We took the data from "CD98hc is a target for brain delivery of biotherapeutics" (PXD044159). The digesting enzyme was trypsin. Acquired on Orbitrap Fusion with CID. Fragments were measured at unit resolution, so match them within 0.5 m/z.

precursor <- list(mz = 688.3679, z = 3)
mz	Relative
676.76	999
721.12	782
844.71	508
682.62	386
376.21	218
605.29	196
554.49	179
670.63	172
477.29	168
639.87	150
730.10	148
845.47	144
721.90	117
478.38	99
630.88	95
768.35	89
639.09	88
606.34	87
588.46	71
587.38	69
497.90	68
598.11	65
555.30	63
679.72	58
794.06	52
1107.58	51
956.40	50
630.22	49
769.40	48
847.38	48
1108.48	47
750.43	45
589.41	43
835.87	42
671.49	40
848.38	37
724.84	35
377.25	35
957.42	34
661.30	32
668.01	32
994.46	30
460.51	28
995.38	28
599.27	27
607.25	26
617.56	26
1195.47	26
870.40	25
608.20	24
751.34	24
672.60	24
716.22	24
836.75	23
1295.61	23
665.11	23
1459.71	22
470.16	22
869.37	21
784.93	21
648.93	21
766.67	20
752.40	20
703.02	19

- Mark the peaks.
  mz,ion
376.21,y1
477.29,y2
605.29,y3
768.35,y4
869.37,y5
956.40,y6
661.30,b4
847.38,b6
994.46,b7
497.90,b7++
1107.58,b8
554.49,b8++
1295.61,b10
730.10,b11++
794.06,b12++
844.71,b13++
587.38,y3-H2O
721.12,b11-H2O++
682.62,p-H2O+++
377.25,y1 isotope
606.34,y3 isotope
769.40,y4 isotope
957.42,y6 isotope

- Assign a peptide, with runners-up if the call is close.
  (+229.16)-TC(+57.02)GIADFLSTYQTK(+229.16) (0.99)

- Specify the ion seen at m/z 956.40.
  The peak at m/z 956.40 comes from y6, that is, the last 6 residues (STYQTK), charge 1+.

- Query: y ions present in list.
  y1, y2, y3, y4, y5 and y6.